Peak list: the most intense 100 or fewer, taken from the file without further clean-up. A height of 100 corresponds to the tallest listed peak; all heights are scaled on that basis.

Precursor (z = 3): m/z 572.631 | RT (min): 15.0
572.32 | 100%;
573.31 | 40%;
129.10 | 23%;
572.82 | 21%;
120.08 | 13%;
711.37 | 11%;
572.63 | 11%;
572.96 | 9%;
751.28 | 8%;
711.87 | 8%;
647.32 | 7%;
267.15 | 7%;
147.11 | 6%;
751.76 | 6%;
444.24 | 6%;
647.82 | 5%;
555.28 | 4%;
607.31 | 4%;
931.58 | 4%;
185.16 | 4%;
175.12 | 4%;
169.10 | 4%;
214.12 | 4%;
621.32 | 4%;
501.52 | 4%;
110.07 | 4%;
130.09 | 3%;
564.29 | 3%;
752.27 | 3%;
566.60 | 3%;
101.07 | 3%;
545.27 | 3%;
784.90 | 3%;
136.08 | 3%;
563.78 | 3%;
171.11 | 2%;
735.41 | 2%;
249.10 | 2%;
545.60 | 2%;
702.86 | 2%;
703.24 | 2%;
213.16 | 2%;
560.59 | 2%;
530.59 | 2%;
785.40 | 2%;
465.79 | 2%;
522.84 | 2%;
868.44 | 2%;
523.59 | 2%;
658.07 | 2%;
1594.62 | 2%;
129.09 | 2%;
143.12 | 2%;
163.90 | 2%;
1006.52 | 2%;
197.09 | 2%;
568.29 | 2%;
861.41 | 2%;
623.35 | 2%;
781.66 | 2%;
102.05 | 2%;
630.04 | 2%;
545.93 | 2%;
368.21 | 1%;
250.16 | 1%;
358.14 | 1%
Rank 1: FFKSAEEAAKYPAEK
Estimated confidence: confident
Mods: none
Calculated monoisotopic mass: 1714.8566 Da
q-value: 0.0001
Protein: Uncharacterized ArCR, COG2043 (DEACI_1328, A0A8S0Y2D8)
Protein positions: 32-46
Order not shown by the fragments: S4-A5, E7-A9, P12-E14
What each peak is: 102.05 (immonium E), 120.08 (immonium F), 129.10 (y1-H2O), 130.09 (y1-NH3), 136.08 (immonium Y), 147.11 (y1), 169.10 (internal PA), 267.15 (a2), 368.21 (y6++), 444.24 (y4), 555.28 (b10++), 564.29 (b5-NH3), 568.29 (y10++), 572.63 (precursor+++), 572.96 (precursor+++ M+1), 607.31 (y5), 647.32 (y12++), 647.82 (y12++ M+1), 702.86 (y13-NH3++), 711.37 (y13++), 711.87 (b13-H2O++), 735.41 (y6), 784.90 (y14++), 785.40 (y14++ M+1), 1006.52 (y9)

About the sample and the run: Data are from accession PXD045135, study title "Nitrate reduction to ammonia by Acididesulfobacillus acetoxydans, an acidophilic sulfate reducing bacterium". The analysed material came from Acididesulfobacillus acetoxydans. The sample: strain: DSM 29876; material: cells; medium: anoxic basal medium with glycerol and yeast extract; time: mid-exponential phase; treatment: sulfate as electron acceptor (20 mM sulfate). The proteins underwent trypsin digestion. Which instrument and fragmentation? Orbitrap Exploris 480 and HCD.